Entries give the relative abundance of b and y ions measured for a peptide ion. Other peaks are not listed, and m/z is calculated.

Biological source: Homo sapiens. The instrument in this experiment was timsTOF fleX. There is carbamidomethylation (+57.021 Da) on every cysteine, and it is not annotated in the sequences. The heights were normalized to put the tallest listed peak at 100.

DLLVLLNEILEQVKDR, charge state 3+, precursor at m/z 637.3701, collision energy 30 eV
229.118	38	b2
290.146	50	y2
342.202	16	b3
418.241	15	y3
441.271	21	b4
444.251	33	y7(2+)
517.309	15	y4
554.355	29	b5
565.314	20	y9(2+)
622.336	51	y10(2+)
645.368	25	y5
667.439	18	b6
678.878	52	y11(2+)
735.420	36	y12(2+)
774.410	7	y6
781.482	20	b7
784.954	100	y13(2+)
810.982	27	b14(2+)
841.496	38	y14(2+)
887.495	39	y7
910.524	12	b8
1000.579	17	y8
1129.621	19	y9
1243.664	9	y10
1356.748	22	y11

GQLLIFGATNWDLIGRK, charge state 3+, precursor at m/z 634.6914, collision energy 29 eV
299.171	50	b3
360.235	36	y3
412.255	53	b4
525.340	30	b5
586.404	19	y5
587.322	48	y10(2+)
615.833	38	y11(2+)
689.367	77	y12(2+)
745.909	75	y13(2+)
802.451	91	y14(2+)
858.993	100	y15(2+)

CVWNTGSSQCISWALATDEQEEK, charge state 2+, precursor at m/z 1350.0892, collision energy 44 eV
560.229	65	b4
718.298	100	b6
777.326	63	y6
949.411	24	y8
1062.495	20	y9
1293.535	81	b11
1380.567	51	b12
1406.643	42	y12

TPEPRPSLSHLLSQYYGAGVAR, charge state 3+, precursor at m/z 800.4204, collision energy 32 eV
530.305	53	y6
551.786	94	b10(2+)
608.328	85	b11(2+)
649.349	100	y12(2+)
664.870	72	b12(2+)
693.368	52	y7
708.386	46	b13(2+)
772.415	100	b14(2+)
856.431	12	y8
909.979	100	y17(2+)
935.478	85	b16(2+)
984.490	57	y9
1071.522	41	y10
1184.606	59	y11
1215.648	53	b11

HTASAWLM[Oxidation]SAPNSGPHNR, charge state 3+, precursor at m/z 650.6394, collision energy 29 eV
239.114	14	b2
289.162	8	y2
327.653	20	b6(2+)
334.167	23	y6(2+)
384.195	19	b7(2+)
426.221	2	y3
439.715	31	y8(2+)
457.713	30	b8(2+)
468.220	12	b5
475.234	25	y9(2+)
501.229	21	b9(2+)
518.750	19	y10(2+)
523.274	10	y4
536.748	15	b10(2+)
580.295	12	y5
592.267	21	y11(2+)
648.809	11	y12(2+)
654.299	48	b6
667.327	23	y6
685.812	2	b13(2+)
741.849	16	y13(2+)
762.849	22	b15(2+)
767.383	26	b7
777.368	13	y14(2+)
781.370	20	y7
820.884	25	y15(2+)
831.378	13	b16(2+)
856.402	23	y16(2+)
878.423	100	y8
888.400	9	b17(2+)
906.926	17	y17(2+)
914.419	8	b8
949.460	28	y9
1001.451	5	b9
1036.492	10	y10
1072.488	15	b10
1296.611	9	y12

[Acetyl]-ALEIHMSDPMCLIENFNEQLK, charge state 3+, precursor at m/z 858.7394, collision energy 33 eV
388.255	40	y3
469.266	46	b4
517.298	21	y4
518.742	21	b9(2+)
567.793	33	y9(2+)
606.325	56	b5
624.335	49	y10(2+)
631.341	38	y5
664.278	100	b11(2+)
704.350	40	y11(2+)
720.820	61	b12(2+)
777.362	47	b13(2+)
778.409	46	y6
841.883	81	b14(2+)
892.452	42	y7
939.424	71	b8
1021.495	46	y8
1036.477	16	b9
1093.981	69	b18(2+)
1134.579	28	y9
1158.011	47	b19(2+)
1167.517	42	b10
1174.540	41	y19(2+)
1214.553	40	b20(2+)
1247.663	9	y10
1327.548	34	b11
1440.632	45	b12